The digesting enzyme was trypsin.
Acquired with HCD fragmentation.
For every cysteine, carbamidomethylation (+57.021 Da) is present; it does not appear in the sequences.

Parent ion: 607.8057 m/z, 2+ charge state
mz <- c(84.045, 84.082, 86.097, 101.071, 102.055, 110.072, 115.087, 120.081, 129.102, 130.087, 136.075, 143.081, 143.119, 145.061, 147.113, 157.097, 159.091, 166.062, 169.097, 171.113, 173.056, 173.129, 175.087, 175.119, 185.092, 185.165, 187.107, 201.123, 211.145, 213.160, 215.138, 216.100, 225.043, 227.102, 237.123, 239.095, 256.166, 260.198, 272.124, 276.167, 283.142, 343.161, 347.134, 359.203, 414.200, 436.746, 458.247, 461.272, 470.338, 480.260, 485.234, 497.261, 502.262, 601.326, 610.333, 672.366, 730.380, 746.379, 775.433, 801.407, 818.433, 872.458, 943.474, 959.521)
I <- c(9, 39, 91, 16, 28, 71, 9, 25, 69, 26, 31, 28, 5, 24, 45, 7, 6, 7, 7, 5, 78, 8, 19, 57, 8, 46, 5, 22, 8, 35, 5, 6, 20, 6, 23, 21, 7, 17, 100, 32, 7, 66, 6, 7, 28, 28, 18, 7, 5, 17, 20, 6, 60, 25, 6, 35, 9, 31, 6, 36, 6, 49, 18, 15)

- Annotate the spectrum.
  272.124 = b2, 173.056 = b1, 343.161 = b3, 502.262 = y4, 175.119 = y1, 801.407 = y7, 672.366 = y6, 276.167 = y2, 414.200 = b4, 102.055 = immonium E, 601.326 = y5, 145.061 = a1, 485.234 = y4-NH3, 84.045 = immonium E-H2O

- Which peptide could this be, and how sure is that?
  [+43.0058]-EVAAEAVPETR (99%)

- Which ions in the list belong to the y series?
  y1, y2, y4, y5, y6 and y7.